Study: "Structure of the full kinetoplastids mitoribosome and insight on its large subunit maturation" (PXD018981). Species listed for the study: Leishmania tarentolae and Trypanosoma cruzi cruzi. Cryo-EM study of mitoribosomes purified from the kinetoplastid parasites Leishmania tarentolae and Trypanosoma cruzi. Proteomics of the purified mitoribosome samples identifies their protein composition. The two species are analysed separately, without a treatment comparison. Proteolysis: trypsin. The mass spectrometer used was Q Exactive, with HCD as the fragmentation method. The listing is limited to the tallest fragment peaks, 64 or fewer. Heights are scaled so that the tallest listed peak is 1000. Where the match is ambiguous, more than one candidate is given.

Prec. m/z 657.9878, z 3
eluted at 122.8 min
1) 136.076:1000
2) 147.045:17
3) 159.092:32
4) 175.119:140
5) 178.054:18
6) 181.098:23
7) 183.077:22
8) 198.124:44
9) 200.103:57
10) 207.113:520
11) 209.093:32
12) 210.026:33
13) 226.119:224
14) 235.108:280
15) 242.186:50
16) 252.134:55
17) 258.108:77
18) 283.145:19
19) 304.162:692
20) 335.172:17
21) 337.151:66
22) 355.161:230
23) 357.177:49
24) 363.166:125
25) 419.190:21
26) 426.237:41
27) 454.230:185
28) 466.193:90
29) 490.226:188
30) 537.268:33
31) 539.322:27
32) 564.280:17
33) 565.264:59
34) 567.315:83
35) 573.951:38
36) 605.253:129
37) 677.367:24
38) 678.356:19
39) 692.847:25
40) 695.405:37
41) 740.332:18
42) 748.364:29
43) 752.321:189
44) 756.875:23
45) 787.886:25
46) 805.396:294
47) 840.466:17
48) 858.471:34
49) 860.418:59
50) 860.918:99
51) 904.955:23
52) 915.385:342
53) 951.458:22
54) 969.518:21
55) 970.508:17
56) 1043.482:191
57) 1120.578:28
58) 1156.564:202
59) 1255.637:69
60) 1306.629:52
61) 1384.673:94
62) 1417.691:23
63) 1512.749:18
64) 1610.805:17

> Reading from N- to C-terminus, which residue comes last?
The residue is arginine (R).

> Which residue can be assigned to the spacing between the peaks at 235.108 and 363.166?
Spacing 128.058 -> glutamine (Q), residue mass 128.059.

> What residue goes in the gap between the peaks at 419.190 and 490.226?
Gap of 71.036 observed, consistent with residue mass 71.037 for alanine (A).

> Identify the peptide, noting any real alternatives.
YAQPQEVLKYFDADER
Probability correct: 99%

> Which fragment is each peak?
136.08 immonium Y; 175.12 y1; 198.12 internal-QP-CO; 200.10 internal-AQ; 207.11 a2; 226.12 internal-QP; 235.11 b2; 242.19 internal-LK; 258.11 internal-QE; 304.16 y2; 335.17 a3; 337.15 internal-PQE-H2O; 355.16 internal-PQE; 357.18 internal-QEV; 363.17 b3; 419.19 y3; 454.23 internal-PQEV; 490.23 y4; 537.27 y13+++; 567.32 internal-PQEVL; 605.25 y5; 692.85 y11++; 695.41 internal-PQEVLK; 748.36 y12-NH3++; 752.32 y6; 756.88 y12++; 805.40 y13++; 860.42 y14-H2O++; 860.92 y14-NH3++; 915.39 y7; 1043.48 y8; 1156.56 y9; 1255.64 y10; 1384.67 y11